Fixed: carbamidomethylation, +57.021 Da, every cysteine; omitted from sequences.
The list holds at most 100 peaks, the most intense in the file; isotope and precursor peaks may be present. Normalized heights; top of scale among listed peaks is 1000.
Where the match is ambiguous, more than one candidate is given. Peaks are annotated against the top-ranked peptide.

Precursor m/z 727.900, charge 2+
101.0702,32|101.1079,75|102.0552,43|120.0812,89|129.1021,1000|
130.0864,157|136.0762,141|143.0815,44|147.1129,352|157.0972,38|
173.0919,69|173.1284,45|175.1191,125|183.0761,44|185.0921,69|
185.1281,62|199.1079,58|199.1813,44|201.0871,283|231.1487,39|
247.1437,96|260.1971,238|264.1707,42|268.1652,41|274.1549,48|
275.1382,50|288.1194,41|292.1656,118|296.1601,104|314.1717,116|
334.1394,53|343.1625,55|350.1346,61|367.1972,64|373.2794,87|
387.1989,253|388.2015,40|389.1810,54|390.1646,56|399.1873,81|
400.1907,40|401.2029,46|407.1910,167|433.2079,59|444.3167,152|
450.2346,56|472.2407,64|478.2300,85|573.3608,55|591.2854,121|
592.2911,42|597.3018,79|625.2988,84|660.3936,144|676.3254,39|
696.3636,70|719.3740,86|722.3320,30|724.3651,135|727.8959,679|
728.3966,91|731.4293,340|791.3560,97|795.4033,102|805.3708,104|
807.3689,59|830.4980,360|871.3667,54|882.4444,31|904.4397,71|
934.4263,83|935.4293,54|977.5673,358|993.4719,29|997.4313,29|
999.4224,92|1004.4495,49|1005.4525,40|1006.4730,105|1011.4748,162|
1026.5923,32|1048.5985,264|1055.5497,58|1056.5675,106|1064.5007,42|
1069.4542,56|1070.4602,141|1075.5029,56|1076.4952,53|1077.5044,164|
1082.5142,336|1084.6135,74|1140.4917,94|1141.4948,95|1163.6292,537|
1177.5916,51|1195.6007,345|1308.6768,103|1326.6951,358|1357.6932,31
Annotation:
147.1129 → y1
260.1971 → y2
373.2794 → y3
444.3167 → y4
573.3608 → y5
660.3936 → y6
731.4293 → y7
830.4980 → y8
977.5673 → y9
1048.5985 → y10
1163.6292 → y11
1326.6951 → y12
292.1656 → b2
407.1910 → b3
478.2300 → b4
625.2988 → b5
724.3651 → b6
795.4033 → b7
1011.4748 → b9
1082.5142 → b10
1195.6007 → b11
1308.6768 → b12
129.1021 → y1-18
130.0864 → y1-17
274.1549 → b2-18
275.1382 → b2-17
389.1810 → b3-18
390.1646 → b3-17
433.2079 → b8-17^2+
993.4719 → b9-18
1064.5007 → b10-18
1177.5916 → b11-18
101.1079 → a1
264.1707 → a2
450.2346 → a4
597.3018 → a5
727.8959 → p^2+
185.1281 → internal AL
247.1437 → internal FV
288.1194 → internal ASE
334.1394 → internal DAF
350.1346 → internal YDA
401.2029 → internal SEAL
102.0552 → Imm-E
120.0812 → Imm-F
136.0762 → Imm-Y
728.3966 → p^2+ iso1
Candidate peptides:
  KYDAFVASEALIK [99%]
Mods: none
Chemical formula: C68H107N15O20
Calculated mass: 1453.7817 Da
Intensity explained: 67%
Protein: Ribosomal protein (SMACR_06705, A0A8S8ZX73)
Protein's organism: Sordaria macrospora
Order not shown by the fragments: none
Probably mixed in: EAIAAQM[Oxidation]MGFPDR (2+), giving y1 175.1191, b2 201.0871, b3 314.1717, y3 387.1989, y5 591.2854, y6 722.3320

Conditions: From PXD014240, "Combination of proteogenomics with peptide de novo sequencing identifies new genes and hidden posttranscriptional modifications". Sample source (organism): Sordaria macrospora. Conditions of this sample: strain: R19027 (wild type); genotype: wild type; genome: PRJNA391581; material: mycelium; time: 7 days; medium: BMM liquid medium; method: trypsin digestion, pH 8. The digest was prepared with trypsin.